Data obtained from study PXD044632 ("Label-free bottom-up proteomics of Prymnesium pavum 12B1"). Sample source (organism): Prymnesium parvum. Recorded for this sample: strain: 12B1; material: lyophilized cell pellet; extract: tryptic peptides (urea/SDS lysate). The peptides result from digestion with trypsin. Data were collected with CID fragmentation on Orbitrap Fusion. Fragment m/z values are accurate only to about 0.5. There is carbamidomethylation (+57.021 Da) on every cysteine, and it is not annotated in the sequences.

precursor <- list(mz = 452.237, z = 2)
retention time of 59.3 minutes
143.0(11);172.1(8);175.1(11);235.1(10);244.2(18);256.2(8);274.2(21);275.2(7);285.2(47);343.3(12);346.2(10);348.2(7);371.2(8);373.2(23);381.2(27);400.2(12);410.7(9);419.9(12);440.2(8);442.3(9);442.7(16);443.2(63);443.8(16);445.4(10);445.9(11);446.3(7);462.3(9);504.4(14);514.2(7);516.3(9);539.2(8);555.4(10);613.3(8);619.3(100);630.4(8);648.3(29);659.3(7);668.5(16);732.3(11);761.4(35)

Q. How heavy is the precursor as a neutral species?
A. Using (m/z − 1.00728) × 2, the mass is 902.459 Da.

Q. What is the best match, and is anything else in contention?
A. NGLDMVVR
Confidence: near certain, 99%

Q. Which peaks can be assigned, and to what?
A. {"y1": 175.1, "y2": 274.2, "y3": 373.2, "y4": 504.4, "y5": 619.3, "y6": 732.3, "b2": 172.1, "b3": 285.2, "b4": 400.2, "b6": 630.4, "y2-H2O": 256.2, "b5-NH3": 514.2, "b6-NH3": 613.3, "p-H2O(2+)": 443.2}

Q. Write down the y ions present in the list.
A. y1, y2, y3, y4, y5 and y6.

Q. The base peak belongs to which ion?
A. m/z 619.3: y5, the last 5 residues (DMVVR), charge 1+.

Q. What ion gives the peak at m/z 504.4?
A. Ion: y4. m/z: 504.4. Corresponds to the last 4 residues (MVVR), charge 1+.

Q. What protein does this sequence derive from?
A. Serine/threonine-protein phosphatase T (AB1Y20_021018, A0AB34JIW5), residues 400 to 407.